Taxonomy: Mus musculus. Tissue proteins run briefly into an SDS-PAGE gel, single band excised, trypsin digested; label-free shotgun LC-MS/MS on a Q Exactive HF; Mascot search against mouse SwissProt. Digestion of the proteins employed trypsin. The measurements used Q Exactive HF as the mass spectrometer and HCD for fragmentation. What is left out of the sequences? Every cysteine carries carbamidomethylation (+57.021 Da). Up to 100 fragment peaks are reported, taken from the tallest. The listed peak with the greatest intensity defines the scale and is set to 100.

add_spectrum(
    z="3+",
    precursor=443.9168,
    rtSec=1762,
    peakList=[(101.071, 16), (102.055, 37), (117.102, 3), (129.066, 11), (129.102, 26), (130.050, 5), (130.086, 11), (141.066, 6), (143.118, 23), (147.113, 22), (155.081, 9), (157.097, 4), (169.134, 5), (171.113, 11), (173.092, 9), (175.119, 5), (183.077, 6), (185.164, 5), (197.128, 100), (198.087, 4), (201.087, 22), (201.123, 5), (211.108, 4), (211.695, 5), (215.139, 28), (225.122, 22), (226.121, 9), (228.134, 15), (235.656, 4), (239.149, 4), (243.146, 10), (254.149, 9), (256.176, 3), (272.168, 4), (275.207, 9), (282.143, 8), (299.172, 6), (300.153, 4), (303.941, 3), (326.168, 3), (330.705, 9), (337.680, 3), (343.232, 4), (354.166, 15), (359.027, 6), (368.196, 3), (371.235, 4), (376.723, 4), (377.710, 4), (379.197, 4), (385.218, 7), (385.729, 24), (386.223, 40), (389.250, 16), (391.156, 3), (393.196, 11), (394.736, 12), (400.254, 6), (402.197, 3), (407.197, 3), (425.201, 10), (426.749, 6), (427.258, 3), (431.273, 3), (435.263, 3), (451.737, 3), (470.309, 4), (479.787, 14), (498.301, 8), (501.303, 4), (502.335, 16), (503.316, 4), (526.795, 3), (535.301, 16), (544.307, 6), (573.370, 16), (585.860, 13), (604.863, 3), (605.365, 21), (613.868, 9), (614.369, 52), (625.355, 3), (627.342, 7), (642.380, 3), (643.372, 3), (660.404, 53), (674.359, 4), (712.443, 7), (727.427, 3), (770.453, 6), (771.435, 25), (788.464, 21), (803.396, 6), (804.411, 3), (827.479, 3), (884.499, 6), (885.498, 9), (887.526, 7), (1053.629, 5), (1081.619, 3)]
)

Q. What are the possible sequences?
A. ELEAVQSAINKK
Conf.: 0.99

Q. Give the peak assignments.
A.
mz,ion
660.404,y6
386.223,y7-NH3^2
102.055,a1
215.139,a2
129.102,y1-H2O
771.435,y7-NH3
385.729,y7-H2O^2
143.118,internal AV-CO
147.113,y1
201.087,internal EA
225.122,b2-H2O
788.464,y7
389.250,y3
101.071,immonium Q
535.301,y10-H2O^2
502.335,y4
573.370,y5
354.166,b3-H2O
228.134,internal VQ
479.787,y9^2
394.736,y7^2
171.113,internal AV
130.086,y1-NH3
243.146,internal NK
425.201,b4-H2O
275.207,y2
173.092,internal EA-CO
330.705,y6^2
282.143,internal EAV-H2O
887.526,y8
544.307,y10^2
770.453,y7-H2O
183.077,internal EA-H2O
299.172,internal AVQ
300.153,internal EAV
435.263,y8-H2O^2
643.372,y6-NH3

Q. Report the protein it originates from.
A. Titin (Ttn, A2ASS6), residues 4537 to 4548.